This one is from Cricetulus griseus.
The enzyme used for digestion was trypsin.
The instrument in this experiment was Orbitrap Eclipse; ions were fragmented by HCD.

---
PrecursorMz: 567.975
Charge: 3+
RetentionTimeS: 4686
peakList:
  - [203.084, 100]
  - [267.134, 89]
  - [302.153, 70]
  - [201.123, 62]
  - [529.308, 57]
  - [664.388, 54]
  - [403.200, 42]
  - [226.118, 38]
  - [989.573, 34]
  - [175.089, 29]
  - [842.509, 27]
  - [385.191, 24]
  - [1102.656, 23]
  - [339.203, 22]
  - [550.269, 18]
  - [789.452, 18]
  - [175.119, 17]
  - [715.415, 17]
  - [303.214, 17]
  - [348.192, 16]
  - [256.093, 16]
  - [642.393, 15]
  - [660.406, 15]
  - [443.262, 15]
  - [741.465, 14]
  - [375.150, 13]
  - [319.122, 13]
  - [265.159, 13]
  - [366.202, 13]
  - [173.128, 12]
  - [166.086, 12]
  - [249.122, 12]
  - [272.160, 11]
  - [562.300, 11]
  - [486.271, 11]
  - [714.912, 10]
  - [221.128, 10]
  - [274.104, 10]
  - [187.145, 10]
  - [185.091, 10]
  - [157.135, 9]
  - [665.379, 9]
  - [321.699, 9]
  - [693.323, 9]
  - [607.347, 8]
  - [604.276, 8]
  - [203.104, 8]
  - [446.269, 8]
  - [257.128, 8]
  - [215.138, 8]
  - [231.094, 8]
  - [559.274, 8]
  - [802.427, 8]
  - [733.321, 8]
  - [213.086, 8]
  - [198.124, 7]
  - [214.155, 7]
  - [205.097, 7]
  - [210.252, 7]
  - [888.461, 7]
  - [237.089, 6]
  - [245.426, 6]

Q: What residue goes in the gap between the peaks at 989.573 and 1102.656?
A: The gap comes to 113.083. The residue that fits is leucine or isoleucine (L/I), residue mass 113.084.

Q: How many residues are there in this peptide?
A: Number of residues: 15.

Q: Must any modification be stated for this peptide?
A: No reportable modification.

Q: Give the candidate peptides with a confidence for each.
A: GSETPQLFTVLPEKR (confidence 0.99)

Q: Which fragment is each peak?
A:
175.119	y1
256.093	b3-H2O
265.159	y4++
274.104	b3
303.214	y2
321.699	y5++
339.203	int. PQL
348.192	int. FTV
375.150	b4
486.271	int. PQLF
529.308	y4
562.300	parent-NH3+++
607.347	y10-NH3++
642.393	y5
664.388	y11++
714.912	y12++
715.415	y12++ 13C
741.465	y6
842.509	y7
989.573	y8
1102.656	y9

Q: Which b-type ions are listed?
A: b3 and b4.

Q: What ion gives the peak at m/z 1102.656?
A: The peak at m/z 1102.656 is the ion y9, which here means the last 9 residues (LFTVLPEKR), charge 1+.